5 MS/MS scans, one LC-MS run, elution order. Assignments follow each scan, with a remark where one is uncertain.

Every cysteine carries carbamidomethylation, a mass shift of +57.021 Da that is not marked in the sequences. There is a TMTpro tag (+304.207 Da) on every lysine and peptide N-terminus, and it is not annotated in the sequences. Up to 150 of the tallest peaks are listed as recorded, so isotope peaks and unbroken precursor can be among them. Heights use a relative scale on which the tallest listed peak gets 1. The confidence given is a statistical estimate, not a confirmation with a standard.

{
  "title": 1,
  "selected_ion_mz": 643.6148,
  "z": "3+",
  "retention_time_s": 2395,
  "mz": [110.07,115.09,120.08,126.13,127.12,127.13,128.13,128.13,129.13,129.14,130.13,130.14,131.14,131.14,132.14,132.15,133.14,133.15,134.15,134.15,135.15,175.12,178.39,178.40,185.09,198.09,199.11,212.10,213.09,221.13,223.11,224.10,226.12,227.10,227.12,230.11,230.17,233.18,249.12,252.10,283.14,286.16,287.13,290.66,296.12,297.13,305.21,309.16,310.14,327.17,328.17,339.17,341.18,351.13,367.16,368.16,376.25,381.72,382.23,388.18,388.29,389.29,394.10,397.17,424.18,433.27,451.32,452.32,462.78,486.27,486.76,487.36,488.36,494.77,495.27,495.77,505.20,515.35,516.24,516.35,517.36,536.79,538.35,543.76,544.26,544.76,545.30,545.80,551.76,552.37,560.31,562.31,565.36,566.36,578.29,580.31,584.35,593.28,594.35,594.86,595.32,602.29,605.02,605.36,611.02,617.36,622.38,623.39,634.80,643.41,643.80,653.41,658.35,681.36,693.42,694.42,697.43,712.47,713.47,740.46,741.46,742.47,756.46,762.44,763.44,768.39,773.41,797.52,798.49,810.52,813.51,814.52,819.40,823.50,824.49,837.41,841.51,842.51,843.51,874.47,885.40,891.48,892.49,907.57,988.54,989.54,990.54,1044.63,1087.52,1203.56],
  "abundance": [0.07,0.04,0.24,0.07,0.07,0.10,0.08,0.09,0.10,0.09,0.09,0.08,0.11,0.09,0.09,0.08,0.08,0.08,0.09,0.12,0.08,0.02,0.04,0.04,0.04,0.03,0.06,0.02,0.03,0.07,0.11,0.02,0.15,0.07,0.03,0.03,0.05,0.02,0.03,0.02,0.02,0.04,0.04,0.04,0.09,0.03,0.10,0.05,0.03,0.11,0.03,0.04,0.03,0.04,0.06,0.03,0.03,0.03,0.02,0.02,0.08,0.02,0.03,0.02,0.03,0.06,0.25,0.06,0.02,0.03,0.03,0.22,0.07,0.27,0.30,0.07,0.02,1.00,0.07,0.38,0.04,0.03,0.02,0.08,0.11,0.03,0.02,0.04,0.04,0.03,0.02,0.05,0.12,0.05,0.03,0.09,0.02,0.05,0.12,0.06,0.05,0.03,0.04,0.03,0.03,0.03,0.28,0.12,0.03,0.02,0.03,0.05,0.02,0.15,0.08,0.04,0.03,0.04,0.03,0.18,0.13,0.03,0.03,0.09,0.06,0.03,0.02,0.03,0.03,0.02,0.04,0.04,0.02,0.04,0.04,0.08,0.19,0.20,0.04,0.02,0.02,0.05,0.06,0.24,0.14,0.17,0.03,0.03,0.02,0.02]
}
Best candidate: AGM(+15.99)TSS(+79.97)PDATTGQTFG 0.75
Neutral mass: 1927.823 Da
Fragment annotation:
  120.08 imm. F
  126.13 reporter
  127.12 reporter
  127.13 reporter
  128.13 reporter
  128.13 reporter
  129.13 reporter
  129.14 reporter
  130.13 reporter
  130.14 reporter
  131.14 reporter
  131.14 reporter
  132.14 reporter
  132.15 reporter
  133.14 reporter
  133.15 reporter
  134.15 reporter
  134.15 reporter
  135.15 reporter
  223.11 y2
  305.21 tag ion
  376.25 b1
  433.27 b2
  580.31 b3
  617.36 b4-CH4SO
  681.36 b4
  768.39 b5
  837.41 b6-H3PO4

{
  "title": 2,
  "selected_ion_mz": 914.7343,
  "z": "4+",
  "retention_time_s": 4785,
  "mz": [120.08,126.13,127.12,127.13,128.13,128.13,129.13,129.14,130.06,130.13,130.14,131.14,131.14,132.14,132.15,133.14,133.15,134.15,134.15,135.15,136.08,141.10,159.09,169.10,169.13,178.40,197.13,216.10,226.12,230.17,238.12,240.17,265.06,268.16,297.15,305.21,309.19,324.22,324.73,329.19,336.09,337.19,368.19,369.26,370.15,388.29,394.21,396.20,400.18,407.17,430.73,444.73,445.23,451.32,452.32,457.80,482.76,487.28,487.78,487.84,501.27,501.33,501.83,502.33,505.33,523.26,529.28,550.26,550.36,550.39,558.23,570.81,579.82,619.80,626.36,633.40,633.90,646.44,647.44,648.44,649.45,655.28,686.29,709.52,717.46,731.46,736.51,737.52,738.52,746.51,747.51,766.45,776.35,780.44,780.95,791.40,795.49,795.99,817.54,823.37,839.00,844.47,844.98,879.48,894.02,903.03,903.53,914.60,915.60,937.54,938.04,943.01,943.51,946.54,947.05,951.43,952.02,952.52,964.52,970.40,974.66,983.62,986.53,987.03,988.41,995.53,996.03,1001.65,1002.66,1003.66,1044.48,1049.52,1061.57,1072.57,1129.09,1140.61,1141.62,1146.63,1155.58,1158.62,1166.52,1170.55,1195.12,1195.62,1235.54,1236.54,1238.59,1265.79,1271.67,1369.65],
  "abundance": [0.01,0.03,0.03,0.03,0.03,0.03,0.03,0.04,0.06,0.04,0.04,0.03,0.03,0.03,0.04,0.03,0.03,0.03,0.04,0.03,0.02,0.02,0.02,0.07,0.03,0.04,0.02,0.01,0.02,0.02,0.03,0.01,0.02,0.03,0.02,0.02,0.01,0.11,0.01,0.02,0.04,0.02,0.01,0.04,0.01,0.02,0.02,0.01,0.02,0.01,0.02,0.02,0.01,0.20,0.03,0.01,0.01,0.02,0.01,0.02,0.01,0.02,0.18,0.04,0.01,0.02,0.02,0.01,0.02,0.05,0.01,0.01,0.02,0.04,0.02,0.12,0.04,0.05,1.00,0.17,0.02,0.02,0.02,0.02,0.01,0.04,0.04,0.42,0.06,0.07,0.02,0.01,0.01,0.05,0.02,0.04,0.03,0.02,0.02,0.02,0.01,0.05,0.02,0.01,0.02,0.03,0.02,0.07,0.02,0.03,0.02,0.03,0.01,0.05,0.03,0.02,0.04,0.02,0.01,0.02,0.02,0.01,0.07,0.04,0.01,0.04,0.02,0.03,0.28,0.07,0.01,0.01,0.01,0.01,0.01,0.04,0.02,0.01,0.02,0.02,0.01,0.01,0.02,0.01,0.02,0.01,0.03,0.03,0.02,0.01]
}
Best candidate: KPPAPPS(+79.97)PVQSQSPSTNWS(+79.97)PAVPVK 0.85; alternatively KPPAPPS(+79.97)PVQSQSPS(+79.97)TNWSPAVPVK 0.05
Formula: C141[13C]21H260N34[15N]6O50P2
Error: +1.3 ppm
Source protein: Serine/arginine repetitive matrix protein 1 (SRRM1, Q8IYB3)
Neutral mass: 3654.908 Da
Residues whose order the peaks leave open: P2-A4, P6-V9, S11-Q12, P14-N17, W18-S19
Fragment annotation (best match):
  126.13 reporter
  127.12 reporter
  127.13 reporter
  128.13 reporter
  128.13 reporter
  129.13 reporter
  129.14 reporter
  130.13 reporter
  130.14 reporter
  131.14 reporter
  131.14 reporter
  132.14 reporter
  132.15 reporter
  133.14 reporter
  133.15 reporter
  134.15 reporter
  134.15 reporter
  135.15 reporter
  141.10 PA-CO internal
  159.09 imm. W
  169.10 PA internal
  169.13 PV-CO internal
  197.13 PV internal
  216.10 QS internal
  265.06 PS(+79.97) internal
  268.16 PAV internal
  305.21 tag ion
  324.22 y3^2+
  324.73 y3^2+ isotope
  336.09 S(+79.97)PA internal
  369.26 b1^2+
  400.18 SQSP internal
  451.32 y1
  452.32 y1 isotope
  457.80 y6^2+
  501.83 b4^2+
  502.33 b4^2+ isotope
  550.36 b5^2+
  550.39 y2
  558.23 PPS(+79.97)PV internal
  633.40 b7-H3PO4^2+
  633.90 b7-H3PO4^2+ isotope
  647.44 y3
  648.44 y3 isotope
  649.45 y3 2nd isotope
  686.29 PPS(+79.97)PVQ internal
  709.52 a1
  731.46 b9-H3PO4^2+
  737.52 b1
  738.52 b1 isotope
  746.51 y4
  747.51 y4 isotope
  780.44 b9^2+
  780.95 b9^2+ isotope
  795.49 b10-H3PO4^2+
  795.99 b10-H3PO4^2+ isotope
  817.54 y5
  839.00 b11-H3PO4^2+
  844.47 b10^2+
  844.98 b10^2+ isotope
  879.48 b11-NH3^2+
  903.03 b12-H3PO4^2+
  903.53 b12-H3PO4^2+ isotope
  943.01 b12-H2O^2+
  943.51 b12-H2O^2+ isotope
  946.54 b13-H3PO4^2+
  947.05 b13-H3PO4^2+ isotope
  952.02 b12^2+
  952.52 b12^2+ isotope
  974.66 a4
  983.62 y7-H3PO4
  986.53 b13-H2O^2+
  987.03 b13-H2O^2+ isotope
  995.53 b13^2+
  996.03 b13^2+ isotope
  1002.66 b4
  1003.66 b4 isotope
  1129.09 b16-H2O^2+
  1195.12 b17^2+
  1195.62 b17^2+ isotope
  1265.79 b7-H3PO4

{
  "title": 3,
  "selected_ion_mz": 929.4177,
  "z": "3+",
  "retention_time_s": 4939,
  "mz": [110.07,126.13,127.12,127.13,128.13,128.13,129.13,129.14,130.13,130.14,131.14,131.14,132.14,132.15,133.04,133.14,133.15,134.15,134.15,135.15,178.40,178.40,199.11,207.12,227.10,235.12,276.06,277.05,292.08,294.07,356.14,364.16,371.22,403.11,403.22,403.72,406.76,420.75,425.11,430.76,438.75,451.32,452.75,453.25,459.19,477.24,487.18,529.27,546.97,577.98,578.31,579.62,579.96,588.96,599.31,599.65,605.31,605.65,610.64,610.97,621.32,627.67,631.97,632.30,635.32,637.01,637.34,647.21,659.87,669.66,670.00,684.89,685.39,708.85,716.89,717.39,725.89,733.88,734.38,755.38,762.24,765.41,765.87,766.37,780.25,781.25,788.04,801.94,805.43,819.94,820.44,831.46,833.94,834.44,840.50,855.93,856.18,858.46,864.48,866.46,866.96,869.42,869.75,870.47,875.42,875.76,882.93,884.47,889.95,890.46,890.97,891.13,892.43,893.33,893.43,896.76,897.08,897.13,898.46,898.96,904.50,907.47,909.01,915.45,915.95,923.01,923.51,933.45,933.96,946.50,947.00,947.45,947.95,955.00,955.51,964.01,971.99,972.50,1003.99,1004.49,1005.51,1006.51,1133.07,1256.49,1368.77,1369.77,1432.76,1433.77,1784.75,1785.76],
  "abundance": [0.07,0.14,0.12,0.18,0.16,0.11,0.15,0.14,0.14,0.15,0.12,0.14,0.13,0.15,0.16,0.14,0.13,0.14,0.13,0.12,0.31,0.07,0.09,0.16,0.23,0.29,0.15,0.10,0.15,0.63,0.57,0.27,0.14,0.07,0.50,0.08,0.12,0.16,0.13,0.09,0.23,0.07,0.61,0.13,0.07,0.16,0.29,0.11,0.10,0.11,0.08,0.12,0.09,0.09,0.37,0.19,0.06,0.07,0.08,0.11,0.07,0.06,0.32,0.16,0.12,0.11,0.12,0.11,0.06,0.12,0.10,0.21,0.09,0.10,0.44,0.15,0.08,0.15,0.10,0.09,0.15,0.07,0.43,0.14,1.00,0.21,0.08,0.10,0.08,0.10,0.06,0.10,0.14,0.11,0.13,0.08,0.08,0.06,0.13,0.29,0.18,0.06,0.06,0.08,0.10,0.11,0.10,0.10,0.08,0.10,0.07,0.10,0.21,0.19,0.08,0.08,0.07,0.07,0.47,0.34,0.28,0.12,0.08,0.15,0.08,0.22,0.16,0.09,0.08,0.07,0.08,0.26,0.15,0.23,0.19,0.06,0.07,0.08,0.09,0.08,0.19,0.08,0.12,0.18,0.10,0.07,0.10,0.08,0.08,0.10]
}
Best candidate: RQM(+15.99)S(+79.97)VPGIFNPHEIPEEMCD 0.99
Formula: C109[13C]7H182N29[15N]2O40PS3
Error: +2.8 ppm
Source protein: Exportin-1 (XPO1, O14980)
Neutral mass: 2785.231 Da
Residues whose order the peaks leave open: R1-V5, P6-I8, P11-H12, P15-E17, C19-D20
Fragment annotation:
  110.07 imm. H
  126.13 reporter
  127.12 reporter
  127.13 reporter
  128.13 reporter
  128.13 reporter
  129.13 reporter
  129.14 reporter
  130.13 reporter
  130.14 reporter
  131.14 reporter
  131.14 reporter
  132.14 reporter
  132.15 reporter
  133.04 imm. C(cam)
  133.14 reporter
  133.15 reporter
  134.15 reporter
  134.15 reporter
  135.15 reporter
  199.11 PE-CO internal
  207.12 PH-CO internal
  227.10 PE internal
  235.12 PH internal
  276.06 y2-H2O
  292.08 MC internal
  294.07 y2
  356.14 PEE internal
  364.16 PHE internal
  403.22 b4-H3PO4^2+
  403.72 b4-H3PO4^2+ isotope
  425.11 y3
  452.75 b5-H3PO4^2+
  453.25 b5-H3PO4^2+ isotope
  477.24 PHEI internal
  487.18 PEEM internal
  529.27 PGIFN internal
  635.32 b8^2+
  647.21 PEEMC internal
  659.87 b9-H3PO4^2+
  708.85 b9^2+
  716.89 b10-H3PO4^2+
  717.39 b10-H3PO4^2+ isotope
  762.24 y6-H2O
  765.41 b11-H3PO4^2+
  765.87 b10^2+
  766.37 b10^2+ isotope
  780.25 y6
  781.25 y6 isotope
  805.43 b4-H3PO4
  833.94 b12-H3PO4^2+
  834.44 b12-H3PO4^2+ isotope
  882.93 b12^2+
  893.33 y7
  896.76 precursor-H3PO4^3+
  897.08 precursor-H3PO4^3+ isotope
  898.46 b13-H3PO4^2+
  898.96 b13-H3PO4^2+ isotope
  904.50 b5-H3PO4
  947.45 b13^2+
  947.95 b13^2+ isotope
  955.00 b14-H3PO4^2+
  955.51 b14-H3PO4^2+ isotope
  1003.99 b14^2+
  1004.49 b14^2+ isotope
  1256.49 y10
  1432.76 b10-H3PO4
  1433.77 b10-H3PO4 isotope
  1784.75 y15
  1785.76 y15 isotope

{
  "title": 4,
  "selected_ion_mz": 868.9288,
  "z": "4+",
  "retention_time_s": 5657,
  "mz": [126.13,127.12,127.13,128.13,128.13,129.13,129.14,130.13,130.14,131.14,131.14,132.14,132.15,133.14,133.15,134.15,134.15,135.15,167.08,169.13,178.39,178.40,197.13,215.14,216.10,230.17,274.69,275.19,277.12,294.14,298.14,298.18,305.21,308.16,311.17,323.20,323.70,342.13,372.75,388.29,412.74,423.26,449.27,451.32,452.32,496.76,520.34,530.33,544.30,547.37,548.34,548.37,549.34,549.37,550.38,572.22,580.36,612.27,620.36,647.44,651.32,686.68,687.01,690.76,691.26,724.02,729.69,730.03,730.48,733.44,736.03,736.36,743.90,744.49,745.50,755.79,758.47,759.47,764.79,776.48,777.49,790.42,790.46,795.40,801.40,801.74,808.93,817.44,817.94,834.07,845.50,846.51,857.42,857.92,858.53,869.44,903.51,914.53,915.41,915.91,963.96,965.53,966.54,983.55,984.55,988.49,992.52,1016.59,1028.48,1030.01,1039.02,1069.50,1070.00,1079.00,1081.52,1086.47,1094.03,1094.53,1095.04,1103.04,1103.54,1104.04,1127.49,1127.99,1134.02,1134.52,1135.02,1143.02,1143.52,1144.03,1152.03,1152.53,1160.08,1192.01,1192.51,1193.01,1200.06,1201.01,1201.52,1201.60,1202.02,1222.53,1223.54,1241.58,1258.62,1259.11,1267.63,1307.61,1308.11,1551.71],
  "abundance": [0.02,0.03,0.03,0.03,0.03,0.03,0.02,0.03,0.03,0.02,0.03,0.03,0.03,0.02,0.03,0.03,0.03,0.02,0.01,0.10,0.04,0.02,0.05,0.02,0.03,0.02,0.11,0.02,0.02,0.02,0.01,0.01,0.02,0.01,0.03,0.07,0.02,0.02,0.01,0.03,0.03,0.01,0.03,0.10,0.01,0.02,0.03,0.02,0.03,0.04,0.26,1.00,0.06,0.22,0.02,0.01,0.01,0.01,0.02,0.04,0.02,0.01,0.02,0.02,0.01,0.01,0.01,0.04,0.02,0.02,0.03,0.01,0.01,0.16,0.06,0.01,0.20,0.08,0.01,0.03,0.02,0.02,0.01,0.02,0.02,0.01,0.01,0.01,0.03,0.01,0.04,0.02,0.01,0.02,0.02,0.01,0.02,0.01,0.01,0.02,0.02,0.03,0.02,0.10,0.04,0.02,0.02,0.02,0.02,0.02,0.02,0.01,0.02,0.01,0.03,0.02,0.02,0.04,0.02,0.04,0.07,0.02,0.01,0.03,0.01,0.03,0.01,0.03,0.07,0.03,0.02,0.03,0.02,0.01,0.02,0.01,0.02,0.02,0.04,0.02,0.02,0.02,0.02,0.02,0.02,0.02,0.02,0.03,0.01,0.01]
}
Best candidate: GSVPLSS(+79.97)S(+79.97)PPATHFPDETEITNPVPK 0.85; alternatively GSVPLSSS(+79.97)PPAT(+79.97)HFPDETEITNPVPK 0.10
Formula: C136[13C]14H238N32[15N]4O53P2
Error: -0.0 ppm
Source protein: DNA topoisomerase 2-alpha (TOP2A, P11388)
Neutral mass: 3471.686 Da
Residues whose order the peaks leave open: G1-S2, P4-L5, S7-F14, P15-E19, I20-T21
Fragment annotation (best match):
  126.13 reporter
  127.12 reporter
  127.13 reporter
  128.13 reporter
  128.13 reporter
  129.13 reporter
  129.14 reporter
  130.13 reporter
  130.14 reporter
  131.14 reporter
  131.14 reporter
  132.14 reporter
  132.15 reporter
  133.14 reporter
  133.15 reporter
  134.15 reporter
  134.15 reporter
  135.15 reporter
  169.13 VP-CO internal
  197.13 VP internal
  215.14 IT internal
  216.10 TN internal
  274.69 y2^2+
  275.19 y2^2+ isotope
  298.18 PLS internal
  305.21 tag ion
  311.17 NPV internal
  342.13 PDE internal
  372.75 y4^2+
  449.27 b2
  451.32 y1
  452.32 y1 isotope
  520.34 a3
  530.33 b3-H2O
  548.34 b3
  548.37 y2
  549.34 b3 isotope
  549.37 y2 isotope
  550.38 y2 2nd isotope
  572.22 PDETE internal
  647.44 y3
  651.32 PPATHF internal
  730.48 a5
  744.49 y4
  745.50 y4 isotope
  758.47 b5
  759.47 b5 isotope
  845.50 b6
  846.51 b6 isotope
  858.53 y5
  914.53 b7-H3PO4
  915.41 b14^2+
  915.91 b14^2+ isotope
  1081.52 b8-H3PO4
  1127.49 b18-H2O^2+
  1127.99 b18-H2O^2+ isotope
  1152.03 b19-H3PO4^2+
  1152.53 b19-H3PO4^2+ isotope
  1192.01 b19-H2O^2+
  1192.51 b19-H2O^2+ isotope
  1193.01 b19-H2O^2+ 2nd isotope
  1201.01 b19^2+
  1201.52 b19^2+ isotope
  1202.02 b19^2+ 2nd isotope

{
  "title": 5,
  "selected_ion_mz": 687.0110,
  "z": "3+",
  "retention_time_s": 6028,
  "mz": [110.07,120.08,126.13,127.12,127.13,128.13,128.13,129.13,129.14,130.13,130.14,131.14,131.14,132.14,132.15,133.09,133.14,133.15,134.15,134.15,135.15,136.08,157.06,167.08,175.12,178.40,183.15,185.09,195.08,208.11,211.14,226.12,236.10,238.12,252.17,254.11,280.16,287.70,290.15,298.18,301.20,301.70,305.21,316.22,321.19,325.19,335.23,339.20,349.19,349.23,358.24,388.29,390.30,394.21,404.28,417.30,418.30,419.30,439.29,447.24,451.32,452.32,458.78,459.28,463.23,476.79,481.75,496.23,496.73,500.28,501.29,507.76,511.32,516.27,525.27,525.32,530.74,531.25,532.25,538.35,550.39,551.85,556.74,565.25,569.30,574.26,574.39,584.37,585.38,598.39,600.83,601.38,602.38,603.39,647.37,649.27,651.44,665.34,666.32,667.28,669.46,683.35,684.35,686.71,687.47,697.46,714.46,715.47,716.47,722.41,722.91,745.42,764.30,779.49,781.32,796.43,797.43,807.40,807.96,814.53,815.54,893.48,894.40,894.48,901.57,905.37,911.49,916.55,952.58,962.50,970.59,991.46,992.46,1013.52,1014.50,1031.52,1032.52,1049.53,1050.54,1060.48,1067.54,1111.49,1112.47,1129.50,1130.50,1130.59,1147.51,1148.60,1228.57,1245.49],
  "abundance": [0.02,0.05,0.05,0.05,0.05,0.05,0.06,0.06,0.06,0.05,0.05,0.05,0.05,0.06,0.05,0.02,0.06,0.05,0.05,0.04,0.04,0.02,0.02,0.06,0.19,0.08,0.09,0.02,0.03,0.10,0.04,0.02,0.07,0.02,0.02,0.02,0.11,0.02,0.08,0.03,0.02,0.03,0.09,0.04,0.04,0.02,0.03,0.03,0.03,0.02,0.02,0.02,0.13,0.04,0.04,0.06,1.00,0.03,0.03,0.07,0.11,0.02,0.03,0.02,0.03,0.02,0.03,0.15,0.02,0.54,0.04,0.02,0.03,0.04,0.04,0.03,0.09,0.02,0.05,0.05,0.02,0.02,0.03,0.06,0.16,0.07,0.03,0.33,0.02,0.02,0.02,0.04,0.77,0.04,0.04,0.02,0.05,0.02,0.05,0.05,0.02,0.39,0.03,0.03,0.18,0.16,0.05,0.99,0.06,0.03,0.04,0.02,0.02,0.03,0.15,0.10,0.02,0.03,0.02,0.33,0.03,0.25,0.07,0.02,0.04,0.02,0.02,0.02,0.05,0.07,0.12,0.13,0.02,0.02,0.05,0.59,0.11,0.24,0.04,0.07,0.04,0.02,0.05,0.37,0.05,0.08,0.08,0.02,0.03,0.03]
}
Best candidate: IPSIVSS(+79.97)PLNS(+79.97)PLDR 0.99
Formula: C78[13C]7H146N20[15N]2O32P2
Error: -0.6 ppm
Source protein: Nuclear pore complex protein Nup153 (NUP153, P49790)
Neutral mass: 2058.011 Da
Residues whose order the peaks leave open: P2-S3, P12-L13
Fragment annotation:
  126.13 reporter
  127.12 reporter
  127.13 reporter
  128.13 reporter
  128.13 reporter
  129.13 reporter
  129.14 reporter
  130.13 reporter
  130.14 reporter
  131.14 reporter
  131.14 reporter
  132.14 reporter
  132.15 reporter
  133.14 reporter
  133.15 reporter
  134.15 reporter
  134.15 reporter
  135.15 reporter
  167.08 PS-H2O internal
  175.12 y1
  183.15 PL-CO internal
  185.09 PS internal
  211.14 PL internal
  280.16 PSI-H2O internal
  290.15 y2
  298.18 PSI internal
  305.21 tag ion
  325.19 PLN internal
  390.30 a1
  418.30 b1
  419.30 b1 isotope
  447.24 y8-H3PO4^2+
  496.23 y8^2+
  496.73 y8^2+ isotope
  500.28 y4
  501.29 y4 isotope
  530.74 y9-H3PO4^2+
  531.25 y9-H3PO4^2+ isotope
  569.30 y5-H3PO4
  574.26 y10-H3PO4^2+
  574.39 a3
  584.37 b3-H2O
  585.38 b3-H2O isotope
  602.38 b3
  603.39 b3 isotope
  649.27 y5-H2O
  667.28 y5
  683.35 y6-H3PO4
  684.35 y6-H3PO4 isotope
  687.47 a4
  697.46 b4-H2O
  715.47 b4
  716.47 b4 isotope
  764.30 y6-NH3
  781.32 y6
  796.43 y7-H3PO4
  797.43 y7-H3PO4 isotope
  814.53 b5
  815.54 b5 isotope
  893.48 y8-H3PO4
  894.40 y7
  894.48 y8-H3PO4 isotope
  901.57 b6
  970.59 b7-H3PO4
  991.46 y8
  992.46 y8 isotope
  1060.48 y9-H3PO4
  1147.51 y10-H3PO4
  1245.49 y10

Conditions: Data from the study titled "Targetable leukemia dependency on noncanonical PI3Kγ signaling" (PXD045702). In terms of species, the sample is from Homo sapiens. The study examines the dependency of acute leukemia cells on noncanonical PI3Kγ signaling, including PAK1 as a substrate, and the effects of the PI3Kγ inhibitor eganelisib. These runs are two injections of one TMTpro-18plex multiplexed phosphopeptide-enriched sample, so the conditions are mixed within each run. Conditions of this sample: extract: phosphopeptide enrichment (Fe-NTA). The digestion used trypsin. The spectra come from Orbitrap Fusion Lumos, and fragmentation was by HCD.